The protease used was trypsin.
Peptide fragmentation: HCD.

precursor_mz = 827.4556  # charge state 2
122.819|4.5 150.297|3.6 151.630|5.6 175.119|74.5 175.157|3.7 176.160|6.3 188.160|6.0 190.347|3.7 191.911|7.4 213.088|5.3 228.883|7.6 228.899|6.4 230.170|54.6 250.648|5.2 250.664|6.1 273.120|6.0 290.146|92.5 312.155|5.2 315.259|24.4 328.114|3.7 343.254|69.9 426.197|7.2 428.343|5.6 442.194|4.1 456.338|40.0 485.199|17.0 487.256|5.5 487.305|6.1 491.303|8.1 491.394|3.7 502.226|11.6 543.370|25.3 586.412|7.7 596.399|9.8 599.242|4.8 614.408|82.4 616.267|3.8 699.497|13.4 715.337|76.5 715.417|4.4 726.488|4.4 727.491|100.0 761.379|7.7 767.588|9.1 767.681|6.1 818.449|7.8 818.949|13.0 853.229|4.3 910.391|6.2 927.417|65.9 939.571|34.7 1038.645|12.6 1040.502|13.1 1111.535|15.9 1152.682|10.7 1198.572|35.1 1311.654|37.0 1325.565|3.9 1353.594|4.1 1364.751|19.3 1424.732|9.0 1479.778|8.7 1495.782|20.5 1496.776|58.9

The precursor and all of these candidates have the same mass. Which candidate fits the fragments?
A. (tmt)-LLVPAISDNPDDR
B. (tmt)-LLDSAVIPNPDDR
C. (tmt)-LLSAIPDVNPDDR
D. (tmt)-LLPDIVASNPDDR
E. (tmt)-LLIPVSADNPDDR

(tmt)-LLSAIPDVNPDDR, option C. b and y ion matches: 12 for A, 12 for B, 20 for C, 12 for D and 12 for E.

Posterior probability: 0.99
Peak assignments: 175.119 -> y1, 213.088 -> internal PD, 230.170 -> tag ion, 273.120 -> y2-NH3, 290.146 -> y2, 312.155 -> internal PDV, 315.259 -> a1, 328.114 -> internal PDD, 343.254 -> b1, 426.197 -> internal PDVN, 428.343 -> a2, 456.338 -> b2, 485.199 -> y4-NH3, 502.226 -> y4, 543.370 -> b3, 586.412 -> a4, 596.399 -> b4-H2O, 599.242 -> y5-NH3, 614.408 -> b4, 616.267 -> y5, 699.497 -> a5, 715.337 -> y6, 727.491 -> b5, 818.449 -> p-H2O²⁺, 818.949 -> p-H2O²⁺+i, 910.391 -> y8-NH3, 927.417 -> y8, 939.571 -> b7, 1038.645 -> b8, 1040.502 -> y9, 1111.535 -> y10, 1152.682 -> b9, 1198.572 -> y11, 1311.654 -> y12, 1364.751 -> b11, 1479.778 -> b12